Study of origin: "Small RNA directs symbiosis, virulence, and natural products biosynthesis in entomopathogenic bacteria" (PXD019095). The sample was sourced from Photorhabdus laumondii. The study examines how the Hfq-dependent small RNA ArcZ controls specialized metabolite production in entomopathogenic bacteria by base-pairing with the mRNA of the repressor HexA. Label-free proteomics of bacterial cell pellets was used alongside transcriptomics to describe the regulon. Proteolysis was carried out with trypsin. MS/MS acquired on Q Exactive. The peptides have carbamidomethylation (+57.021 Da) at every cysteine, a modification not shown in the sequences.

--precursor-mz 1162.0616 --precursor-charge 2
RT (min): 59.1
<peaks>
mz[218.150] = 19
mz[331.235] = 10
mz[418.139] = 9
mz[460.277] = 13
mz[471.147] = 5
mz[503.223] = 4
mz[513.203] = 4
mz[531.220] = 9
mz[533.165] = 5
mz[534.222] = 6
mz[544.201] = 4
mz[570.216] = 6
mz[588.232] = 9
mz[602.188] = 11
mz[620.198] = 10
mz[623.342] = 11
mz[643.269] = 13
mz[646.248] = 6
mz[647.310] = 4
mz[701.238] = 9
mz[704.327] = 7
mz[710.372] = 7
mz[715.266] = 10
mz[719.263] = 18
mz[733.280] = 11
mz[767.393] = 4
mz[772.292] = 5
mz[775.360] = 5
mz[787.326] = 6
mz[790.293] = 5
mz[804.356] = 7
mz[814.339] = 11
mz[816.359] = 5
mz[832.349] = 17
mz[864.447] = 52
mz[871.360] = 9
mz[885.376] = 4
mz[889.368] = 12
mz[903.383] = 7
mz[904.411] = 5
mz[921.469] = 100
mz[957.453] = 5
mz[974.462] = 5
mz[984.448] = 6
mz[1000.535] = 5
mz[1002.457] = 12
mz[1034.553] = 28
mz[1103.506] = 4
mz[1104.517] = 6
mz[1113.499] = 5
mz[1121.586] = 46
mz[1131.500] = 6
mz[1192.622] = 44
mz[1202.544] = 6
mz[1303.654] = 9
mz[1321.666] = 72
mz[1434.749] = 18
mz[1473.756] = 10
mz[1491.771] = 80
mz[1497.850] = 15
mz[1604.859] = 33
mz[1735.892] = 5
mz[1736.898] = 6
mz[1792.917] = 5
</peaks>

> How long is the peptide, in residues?
The peptide is 24 residues long.

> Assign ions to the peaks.
218.150 (y2), 331.235 (y3), 460.277 (y4), 623.342 (y5), 710.372 (y6), 767.393 (y7), 864.447 (y8), 921.469 (y9), 1034.553 (y10), 1121.586 (y11), 1192.622 (y12), 1321.666 (y13), 1434.749 (y14), 1491.771 (y15), 1604.859 (y16), 1735.892 (y17), 1792.917 (y18), 588.232 (b7), 719.263 (b8), 832.349 (b9), 889.368 (b10), 1002.457 (b11), 1131.500 (b12), 1202.544 (b13), 1303.654 (y13-18), 1473.756 (y15-18), 570.216 (b7-18), 814.339 (b9-18), 871.360 (b10-18), 984.448 (b11-18), 1113.499 (b12-18), 804.356 (a9), 974.462 (a11), 1103.506 (a12), 534.222 (internal PGSYE), 647.310 (internal PGSYEI), 1736.898 (y17 isotope)

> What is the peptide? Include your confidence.
VSDN[Deamidated]GGGMLGIEASLGPGSYEIAK (90%)